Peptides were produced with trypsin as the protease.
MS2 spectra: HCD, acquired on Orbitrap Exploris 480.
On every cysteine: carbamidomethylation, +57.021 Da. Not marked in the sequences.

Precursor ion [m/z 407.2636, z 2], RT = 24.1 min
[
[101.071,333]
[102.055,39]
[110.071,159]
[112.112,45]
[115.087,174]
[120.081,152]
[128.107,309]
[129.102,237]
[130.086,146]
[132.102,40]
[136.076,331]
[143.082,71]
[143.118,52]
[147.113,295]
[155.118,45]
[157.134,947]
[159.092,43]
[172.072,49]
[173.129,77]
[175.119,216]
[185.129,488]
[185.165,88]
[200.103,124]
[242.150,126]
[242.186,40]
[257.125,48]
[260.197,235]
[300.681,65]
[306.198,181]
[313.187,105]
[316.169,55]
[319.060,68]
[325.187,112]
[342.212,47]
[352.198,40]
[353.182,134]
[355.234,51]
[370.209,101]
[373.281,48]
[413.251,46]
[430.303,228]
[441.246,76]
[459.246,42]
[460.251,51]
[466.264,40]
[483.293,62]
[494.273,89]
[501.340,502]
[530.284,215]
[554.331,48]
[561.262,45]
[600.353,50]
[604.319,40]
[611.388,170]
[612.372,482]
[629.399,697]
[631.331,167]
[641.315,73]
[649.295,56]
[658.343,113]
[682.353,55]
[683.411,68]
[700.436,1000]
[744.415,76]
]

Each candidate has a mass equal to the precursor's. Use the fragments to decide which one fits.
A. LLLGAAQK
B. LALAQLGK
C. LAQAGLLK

C, which is LAQAGLLK. The b and y ion matches total 2 for A, 4 for B and 11 for C.

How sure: near certain
Peak assignments: 101.071: immonium Q, 129.102: y1-H2O, 130.086: y1-NH3, 147.113: y1, 157.134: a2, 185.129: b2, 200.103: int. AQ, 242.150: int. AGL, 242.186: y2-H2O, 257.125: int. QAG, 260.197: y2, 313.187: b3, 342.212: y7-NH3²⁺, 355.234: int. AGLL, 370.209: int. QAGL, 373.281: y3, 413.251: a5, 430.303: y4, 441.246: b5, 501.340: y5, 554.331: b6, 612.372: y6-NH3, 629.399: y6, 683.411: y7-NH3, 700.436: y7